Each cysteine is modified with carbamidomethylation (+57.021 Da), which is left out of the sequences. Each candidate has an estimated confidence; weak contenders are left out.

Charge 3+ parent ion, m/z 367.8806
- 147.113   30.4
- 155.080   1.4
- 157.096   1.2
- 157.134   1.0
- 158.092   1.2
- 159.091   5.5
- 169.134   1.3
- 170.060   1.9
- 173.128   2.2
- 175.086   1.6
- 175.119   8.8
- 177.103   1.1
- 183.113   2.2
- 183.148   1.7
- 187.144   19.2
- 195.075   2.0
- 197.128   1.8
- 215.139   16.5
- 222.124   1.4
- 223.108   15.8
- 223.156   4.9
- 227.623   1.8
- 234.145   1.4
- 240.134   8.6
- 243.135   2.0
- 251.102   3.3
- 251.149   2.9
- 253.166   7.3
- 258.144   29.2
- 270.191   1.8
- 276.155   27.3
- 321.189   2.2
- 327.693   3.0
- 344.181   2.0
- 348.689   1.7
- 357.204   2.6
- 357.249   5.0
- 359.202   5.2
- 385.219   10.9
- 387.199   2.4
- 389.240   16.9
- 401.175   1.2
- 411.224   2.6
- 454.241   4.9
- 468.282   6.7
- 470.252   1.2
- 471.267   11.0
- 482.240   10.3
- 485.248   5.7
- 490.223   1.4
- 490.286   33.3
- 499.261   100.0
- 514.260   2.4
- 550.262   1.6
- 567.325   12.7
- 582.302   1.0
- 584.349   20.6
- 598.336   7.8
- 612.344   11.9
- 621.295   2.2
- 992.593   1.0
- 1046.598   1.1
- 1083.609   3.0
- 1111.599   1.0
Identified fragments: 147.11 is y1 +K | 276.16 is y2 +E | 389.24 is y3 +I | 490.29 is y4 +T | 270.19 is b2 +LR | 385.22 is b3 +D | 499.26 is b4 +N | 612.34 is b5 +I | 357.20 is b6++ +T | 258.14 is y2-H2O | 253.17 is b2-NH3 | 482.24 is b4-NH3 | 348.69 is b6-NH3++ | 471.27 is a4 | 584.35 is a5 | 187.14 is int(IT-CO) | 197.13 is int(IT-H2O) | 215.14 is int(IT) | 243.14 is int(IE) | 344.18 is int(TIE)
Likeliest peptide: LRDNITIEK (0.99)
Share of listed intensity explained: 71%; Bond coverage: 7 of 8; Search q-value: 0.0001; Source protein: Mediator of RNA polymerase II transcription subunit 14 (rgr-1, Q03570); Residues: 382-390; Protein's organism: Caenorhabditis elegans; Precursor neutral mass: 1100.620 Da; Order taken from the database: L1-R2

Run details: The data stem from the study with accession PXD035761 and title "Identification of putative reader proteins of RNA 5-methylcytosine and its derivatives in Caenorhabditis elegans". This one is from Caenorhabditis elegans. Conditions of this sample: material: whole worm lysate, RNA bait pulldown; time: gravid adult; medium: NGM plates with E. coli HB101. Digest: trypsin. The mass spectrometer used for acquisition was Q Exactive. Fragment m/z values are singly charged equivalents where a charge could be assigned, and as recorded otherwise.